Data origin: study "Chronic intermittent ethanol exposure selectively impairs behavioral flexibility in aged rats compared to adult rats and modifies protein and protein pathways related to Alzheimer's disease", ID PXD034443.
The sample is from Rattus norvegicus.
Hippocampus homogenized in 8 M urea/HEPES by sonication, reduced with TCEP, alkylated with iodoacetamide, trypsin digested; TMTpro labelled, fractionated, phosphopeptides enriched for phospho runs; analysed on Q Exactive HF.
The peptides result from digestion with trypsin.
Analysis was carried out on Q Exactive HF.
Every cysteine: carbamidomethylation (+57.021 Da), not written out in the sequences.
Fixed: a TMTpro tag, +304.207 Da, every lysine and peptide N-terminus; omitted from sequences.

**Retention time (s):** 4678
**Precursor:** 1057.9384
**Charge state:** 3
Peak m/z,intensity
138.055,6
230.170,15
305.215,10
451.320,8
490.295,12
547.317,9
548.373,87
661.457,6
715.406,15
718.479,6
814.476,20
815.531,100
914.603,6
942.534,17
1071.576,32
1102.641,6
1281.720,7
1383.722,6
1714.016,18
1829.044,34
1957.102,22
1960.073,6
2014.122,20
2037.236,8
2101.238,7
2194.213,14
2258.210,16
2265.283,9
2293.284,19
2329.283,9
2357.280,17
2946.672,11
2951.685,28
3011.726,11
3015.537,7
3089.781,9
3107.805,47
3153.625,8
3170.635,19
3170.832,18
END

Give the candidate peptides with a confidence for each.
* GQGPAVQEPLKDQGPM(ox)VPGLPK - very strong, 99%

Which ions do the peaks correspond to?
451.32 y1+; 548.37 y2+; 661.46 y3+; 718.48 y4+; 815.53 y5+; 914.60 y6+; 2101.24 y14+; 490.30 b2+; 547.32 b3+; 715.41 b5+; 814.48 b6+; 942.53 b7+; 1071.58 b8+; 1281.72 b10+; 1714.02 b11+; 1829.04 b12+; 1957.10 b13+; 2014.12 b14+; 2258.21 b16+; 2357.28 b17+; 2037.24 y14-CH4SO+; 2194.21 b16-CH4SO+; 2293.28 b17-CH4SO+; 2329.28 a17+; 305.22 intact tag

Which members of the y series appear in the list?
y1, y2, y3, y4, y5, y6 and y14.